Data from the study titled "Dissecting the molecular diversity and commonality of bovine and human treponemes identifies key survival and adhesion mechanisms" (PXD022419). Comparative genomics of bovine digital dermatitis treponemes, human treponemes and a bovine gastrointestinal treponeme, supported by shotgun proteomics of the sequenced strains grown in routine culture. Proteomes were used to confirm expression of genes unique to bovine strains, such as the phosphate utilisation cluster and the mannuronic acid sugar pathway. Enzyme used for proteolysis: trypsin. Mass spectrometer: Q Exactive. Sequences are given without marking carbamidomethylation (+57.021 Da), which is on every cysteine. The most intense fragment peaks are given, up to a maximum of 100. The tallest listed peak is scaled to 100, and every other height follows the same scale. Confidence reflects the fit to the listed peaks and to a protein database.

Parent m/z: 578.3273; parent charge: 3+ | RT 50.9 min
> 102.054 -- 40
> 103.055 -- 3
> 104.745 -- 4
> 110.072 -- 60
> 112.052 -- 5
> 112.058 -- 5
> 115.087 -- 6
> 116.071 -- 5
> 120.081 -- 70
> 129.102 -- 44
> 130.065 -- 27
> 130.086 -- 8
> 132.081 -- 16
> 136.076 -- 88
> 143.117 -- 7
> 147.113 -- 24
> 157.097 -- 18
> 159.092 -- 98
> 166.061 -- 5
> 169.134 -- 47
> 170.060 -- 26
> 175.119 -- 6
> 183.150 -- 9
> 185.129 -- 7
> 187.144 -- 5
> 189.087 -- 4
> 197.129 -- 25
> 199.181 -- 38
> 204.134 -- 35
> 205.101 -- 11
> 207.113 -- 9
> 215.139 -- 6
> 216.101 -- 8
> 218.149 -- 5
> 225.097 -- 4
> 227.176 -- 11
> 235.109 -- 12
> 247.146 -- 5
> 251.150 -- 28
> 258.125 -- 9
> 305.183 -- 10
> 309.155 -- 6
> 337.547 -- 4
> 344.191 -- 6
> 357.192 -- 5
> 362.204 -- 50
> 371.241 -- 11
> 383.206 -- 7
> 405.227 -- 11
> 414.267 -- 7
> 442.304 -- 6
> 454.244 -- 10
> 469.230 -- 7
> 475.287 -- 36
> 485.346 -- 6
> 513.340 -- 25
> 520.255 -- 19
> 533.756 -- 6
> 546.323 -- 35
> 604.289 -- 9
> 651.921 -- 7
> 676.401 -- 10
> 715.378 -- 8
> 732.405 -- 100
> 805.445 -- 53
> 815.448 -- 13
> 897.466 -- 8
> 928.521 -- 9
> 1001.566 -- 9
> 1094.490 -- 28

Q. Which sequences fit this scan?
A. KVTIAYEPVWAIGTGK 99%

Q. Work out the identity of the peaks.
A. 102.054 (imm(E)) | 129.102 (y1-H2O) | 130.086 (y1-NH3) | 136.076 (imm(Y)) | 147.113 (y1) | 159.092 (imm(W)) | 169.134 (PV-CO internal) | 185.129 (IA internal) | 187.144 (TI-CO internal) | 197.129 (PV internal) | 204.134 (y2) | 207.113 (AY-CO internal) | 215.139 (TI internal) | 235.109 (AY internal) | 258.125 (WA internal) | 305.183 (y3) | 344.191 (y4-H2O) | 357.192 (VWA internal) | 362.204 (y4) | 383.206 (PVW internal) | 442.304 (b4) | 454.244 (PVWA internal) | 475.287 (y5) | 485.346 (a5) | 513.340 (b5) | 546.323 (y6) | 676.401 (b6) | 715.378 (y7-NH3) | 732.405 (y7) | 805.445 (b7) | 928.521 (y9) | 1001.566 (b9)

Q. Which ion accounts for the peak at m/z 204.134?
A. What appears at m/z 204.134 is y2, namely the last 2 residues (GK), charge 1+.